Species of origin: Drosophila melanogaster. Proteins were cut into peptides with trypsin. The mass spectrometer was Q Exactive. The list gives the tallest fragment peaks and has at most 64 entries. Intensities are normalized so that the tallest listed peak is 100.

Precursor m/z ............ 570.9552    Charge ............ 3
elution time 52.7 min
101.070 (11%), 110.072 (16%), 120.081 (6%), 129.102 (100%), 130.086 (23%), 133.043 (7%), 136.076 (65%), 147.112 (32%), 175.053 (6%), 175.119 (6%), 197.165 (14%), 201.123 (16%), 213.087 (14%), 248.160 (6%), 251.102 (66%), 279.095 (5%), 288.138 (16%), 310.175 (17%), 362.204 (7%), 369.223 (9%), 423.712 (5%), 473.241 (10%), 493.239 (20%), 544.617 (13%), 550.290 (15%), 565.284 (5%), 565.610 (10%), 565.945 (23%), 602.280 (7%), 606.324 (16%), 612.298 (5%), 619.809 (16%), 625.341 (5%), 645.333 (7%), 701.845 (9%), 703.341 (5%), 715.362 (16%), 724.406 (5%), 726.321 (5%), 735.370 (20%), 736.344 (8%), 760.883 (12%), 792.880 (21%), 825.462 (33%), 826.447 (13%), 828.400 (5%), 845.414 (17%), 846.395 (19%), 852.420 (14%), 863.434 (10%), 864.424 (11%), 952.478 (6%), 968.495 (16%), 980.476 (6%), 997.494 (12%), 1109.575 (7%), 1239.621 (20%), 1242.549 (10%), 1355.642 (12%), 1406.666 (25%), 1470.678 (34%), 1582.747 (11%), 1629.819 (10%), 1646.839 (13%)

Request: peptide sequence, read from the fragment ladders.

The precursor m/z of 570.9552 at charge 3+ translates to a neutral mass of 1709.844 Da.

y series, read from the C-terminus, beginning at water plus a proton (19.018):
y1 147.112: +128.094 = K
y2 310.175: +163.063 = Y
y3 473.241: +163.066 = Y
y4 602.280: +129.039 = E
y5 715.362: +113.082 = L/I
y6 852.420: +137.058 = H
y7 980.476: +128.056 = Q
y ion 1582.747: +602.271 = a stretch of undetermined residues
Interval from the last y ion to the full peptide (MH+): 128.10 = K

These steps get as far as K[602.271]QHLEYYK, leaving the gaps open. Leu and Ile weigh the same, so both are written L.

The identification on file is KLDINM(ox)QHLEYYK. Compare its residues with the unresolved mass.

LDINM(ox) weighs 602.273, for the gap of 602.271.
The peptide's calculated mass is 1709.845 Da.

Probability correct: 99%
Annotation: 147.112 [y1], 310.175 [y2], 473.241 [y3], 602.280 [y4], 715.362 [y5], 852.420 [y6], 980.476 [y7], 1582.747 [y12], 1109.575 [b9], 619.809 [b10++], 129.102 [y1-H2O], 130.086 [y1-NH3], 726.321 [y11-H2O++], 565.284 [parent-NH3+++], 101.070 [immonium Q], 110.072 [immonium H], 136.076 [immonium Y]
Further peaks fit a co-eluting peptide: DYQELMNTK (2+, m/z 571.26): 248.160 [y2], 279.095 [b2], 362.204 [y3], 493.239 [y4], 606.324 [y5], 735.370 [y6]